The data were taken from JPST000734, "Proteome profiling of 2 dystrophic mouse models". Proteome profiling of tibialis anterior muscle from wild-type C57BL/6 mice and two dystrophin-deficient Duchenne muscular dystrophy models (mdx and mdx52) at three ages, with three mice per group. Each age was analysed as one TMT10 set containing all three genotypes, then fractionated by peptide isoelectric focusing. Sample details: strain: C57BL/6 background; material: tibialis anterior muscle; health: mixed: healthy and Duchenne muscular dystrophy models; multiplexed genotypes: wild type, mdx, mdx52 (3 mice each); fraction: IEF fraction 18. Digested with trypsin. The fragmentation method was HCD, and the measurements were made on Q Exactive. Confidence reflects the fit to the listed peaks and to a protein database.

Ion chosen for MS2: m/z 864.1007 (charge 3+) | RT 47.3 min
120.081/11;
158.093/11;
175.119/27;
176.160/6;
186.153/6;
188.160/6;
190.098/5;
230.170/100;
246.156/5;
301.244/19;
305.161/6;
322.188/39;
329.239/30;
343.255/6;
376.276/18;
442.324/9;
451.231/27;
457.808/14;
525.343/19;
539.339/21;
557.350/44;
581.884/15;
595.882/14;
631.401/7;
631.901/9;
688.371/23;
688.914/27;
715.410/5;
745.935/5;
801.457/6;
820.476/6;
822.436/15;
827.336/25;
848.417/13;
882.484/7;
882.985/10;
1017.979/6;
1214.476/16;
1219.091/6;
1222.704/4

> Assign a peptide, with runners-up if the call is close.
1. (+229.16)-VIDK(+229.16)YLADGGSADTC(+57.02)DEFR, very high, 99%

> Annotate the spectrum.
175.119 = y1 | 322.188 = y2 | 451.231 = y3 | 827.336 = y6 | 1214.476 = y11 | 329.239 = b1 | 442.324 = b2 | 557.350 = b3 | 457.808 = b4 2+ | 539.339 = b5 2+ | 595.882 = b6 2+ | 631.401 = b7 2+ | 688.914 = b8 2+ | 745.935 = b10 2+ | 882.484 = b13 2+ | 158.093 = y1-NH3 | 305.161 = y2-NH3 | 301.244 = a1 | 120.081 = imm F | 230.170 = tag ion | 631.901 = b7 2+ 13C | 882.985 = b13 2+ 13C

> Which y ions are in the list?
y1, y2, y3, y6 and y11.

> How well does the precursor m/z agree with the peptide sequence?
Referenced to the computed m/z of 864.1002, the error is +0.6 ppm.

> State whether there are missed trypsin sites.
The peptide has 1, after K4.

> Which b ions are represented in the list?
b1, b2, b3, b4, b5, b6, b7, b8, b10 and b13.